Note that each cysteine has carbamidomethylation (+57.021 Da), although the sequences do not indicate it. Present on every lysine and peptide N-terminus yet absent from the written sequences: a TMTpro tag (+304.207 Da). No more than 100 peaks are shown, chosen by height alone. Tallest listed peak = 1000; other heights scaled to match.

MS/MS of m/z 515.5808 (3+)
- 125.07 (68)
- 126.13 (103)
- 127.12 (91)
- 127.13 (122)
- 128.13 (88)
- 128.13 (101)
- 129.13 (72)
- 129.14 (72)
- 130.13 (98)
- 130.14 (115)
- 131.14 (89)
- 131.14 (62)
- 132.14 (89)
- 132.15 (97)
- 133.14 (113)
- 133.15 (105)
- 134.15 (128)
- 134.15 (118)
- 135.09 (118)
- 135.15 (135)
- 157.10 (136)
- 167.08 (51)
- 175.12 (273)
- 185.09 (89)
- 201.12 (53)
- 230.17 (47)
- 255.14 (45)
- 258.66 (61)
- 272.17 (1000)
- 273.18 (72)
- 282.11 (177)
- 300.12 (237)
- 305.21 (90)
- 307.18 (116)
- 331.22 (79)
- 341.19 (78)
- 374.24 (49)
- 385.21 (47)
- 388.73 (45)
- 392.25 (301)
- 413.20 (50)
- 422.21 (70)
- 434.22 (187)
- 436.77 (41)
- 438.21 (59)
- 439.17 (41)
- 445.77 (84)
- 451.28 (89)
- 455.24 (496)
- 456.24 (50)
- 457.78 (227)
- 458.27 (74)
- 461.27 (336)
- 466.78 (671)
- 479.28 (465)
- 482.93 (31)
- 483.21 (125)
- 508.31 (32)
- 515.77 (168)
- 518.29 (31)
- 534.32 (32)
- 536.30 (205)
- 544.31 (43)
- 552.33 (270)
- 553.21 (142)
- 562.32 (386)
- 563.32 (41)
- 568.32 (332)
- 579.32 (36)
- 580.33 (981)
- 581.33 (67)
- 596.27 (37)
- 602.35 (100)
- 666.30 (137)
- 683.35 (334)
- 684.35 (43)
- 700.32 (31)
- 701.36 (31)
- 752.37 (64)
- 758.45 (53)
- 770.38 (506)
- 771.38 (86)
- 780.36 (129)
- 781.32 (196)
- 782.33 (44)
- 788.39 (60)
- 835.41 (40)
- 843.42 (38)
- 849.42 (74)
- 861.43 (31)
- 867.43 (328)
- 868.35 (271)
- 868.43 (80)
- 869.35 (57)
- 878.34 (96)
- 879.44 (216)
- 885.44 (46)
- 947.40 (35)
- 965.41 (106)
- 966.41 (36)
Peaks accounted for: 175.12 is y1 +R, 272.17 is y2 +P, 439.17 is y3 +S[Phospho], 553.21 is y4 +N, 666.30 is y5 +I, 781.32 is y6 +D, 868.35 is y7 +S, 965.41 is y8 +P, 483.21 is y8++, 392.25 is b1 +S, 479.28 is b2 +S, 580.33 is b3 +T, 879.44 is b6 +PSD, 255.14 is y2-NH3, 341.19 is y3-H3PO4, 455.24 is y4-H3PO4, 568.32 is y5-H3PO4, 683.35 is y6-H3PO4, 770.38 is y7-H3PO4, 867.43 is y8-H3PO4, 947.40 is y8-H2O, 434.22 is y8-H3PO4++, 461.27 is b2-H2O, 562.32 is b3-H2O, 861.43 is b6-H2O, 451.28 is a2, 552.33 is a3, 157.10 is internal PS-CO, 167.08 is internal PS-H2O, 185.09 is internal PS, 282.11 is internal PSD-H2O, 300.12 is internal PSD, 413.20 is internal PSDI, 305.21 is intact tag, 126.13 is reporter ion, 127.12 is reporter ion, 127.13 is reporter ion, 128.13 is reporter ion, 128.13 is reporter ion, 129.13 is reporter ion, 129.14 is reporter ion, 130.13 is reporter ion, 130.14 is reporter ion, 131.14 is reporter ion, 131.14 is reporter ion, 132.14 is reporter ion, 132.15 is reporter ion, 133.14 is reporter ion, 133.15 is reporter ion, 134.15 is reporter ion, 134.15 is reporter ion, 135.15 is reporter ion, 273.18 is y2 isotope, 456.24 is y4-H3PO4 isotope, 563.32 is b3-H2O isotope, 581.33 is b3 isotope, 684.35 is y6-H3PO4 isotope, 771.38 is y7-H3PO4 isotope, 782.33 is y6 isotope, 868.43 is y8-H3PO4 isotope, 869.35 is y7 isotope, 966.41 is y8 isotope
Putative peptide: SSTPSDINS[Phospho]PR
P(correct): 0.99
Lower-ranked matches: none
Mods: phosphorylation on S9; Elemental formula: C54[13C]7H103N16[15N]2O26P; Theoretical neutral mass: 1543.7204 Da; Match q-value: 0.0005; Protein's organism: Homo sapiens; Neutral mass: 1543.721 Da; Order not shown by the fragments: none

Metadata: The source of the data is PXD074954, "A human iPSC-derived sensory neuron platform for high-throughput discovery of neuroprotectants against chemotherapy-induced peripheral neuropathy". Organism of origin: Homo sapiens. Recorded for this sample: run type: fraction series; extract: Fe-NTA phosphopeptide enrichment; fraction: 19. The sample was digested using trypsin. Instrument: Orbitrap Ascend; fragmentation: HCD.